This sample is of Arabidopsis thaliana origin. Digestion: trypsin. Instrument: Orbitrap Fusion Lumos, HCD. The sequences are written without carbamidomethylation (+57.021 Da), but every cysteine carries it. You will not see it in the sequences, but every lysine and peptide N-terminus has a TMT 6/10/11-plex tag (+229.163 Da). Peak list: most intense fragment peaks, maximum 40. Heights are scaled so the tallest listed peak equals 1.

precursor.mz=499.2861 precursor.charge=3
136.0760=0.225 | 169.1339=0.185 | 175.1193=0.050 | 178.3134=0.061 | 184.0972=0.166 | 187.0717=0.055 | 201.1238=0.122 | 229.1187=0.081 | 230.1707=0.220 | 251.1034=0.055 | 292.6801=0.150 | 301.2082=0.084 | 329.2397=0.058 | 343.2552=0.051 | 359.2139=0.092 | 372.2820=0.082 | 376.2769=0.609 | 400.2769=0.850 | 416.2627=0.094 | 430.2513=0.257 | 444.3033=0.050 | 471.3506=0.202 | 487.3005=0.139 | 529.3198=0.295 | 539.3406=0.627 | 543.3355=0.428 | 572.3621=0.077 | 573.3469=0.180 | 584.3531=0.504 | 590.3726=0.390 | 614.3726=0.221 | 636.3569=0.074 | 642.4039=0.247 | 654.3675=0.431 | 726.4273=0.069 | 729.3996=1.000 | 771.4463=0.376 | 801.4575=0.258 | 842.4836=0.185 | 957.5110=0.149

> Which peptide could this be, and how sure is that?
EALADLDYK [firm]

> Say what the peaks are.
| m/z | ion |
|---|---|
| 729.3996 | b5 |
| 539.3406 | y2 |
| 376.2769 | y1 |
| 654.3675 | y3 |
| 543.3355 | b3 |
| 430.2513 | b2 |
| 136.0760 | imm. Y |
| 614.3726 | b4 |
| 230.1707 | cleaved tag |
| 842.4836 | b6 |
| 957.5110 | b7 |
| 201.1238 | internal-DL-CO |
| 359.2139 | b1 |
| 229.1187 | internal-DL |
| 636.3569 | y3-H2O |
| 187.0717 | internal-AD |

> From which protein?
1-deoxy-D-xylulose 5-phosphate reductoisomerase, chloroplastic (DXR, Q9XFS9), residues 146 to 154; the same sequence is also encoded elsewhere (other genes: 4).

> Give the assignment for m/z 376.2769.
The peak at m/z 376.2769 comes from y1, that is, the last residue (K), charge 1+.

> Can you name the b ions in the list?
b1, b2, b3, b4, b5, b6 and b7.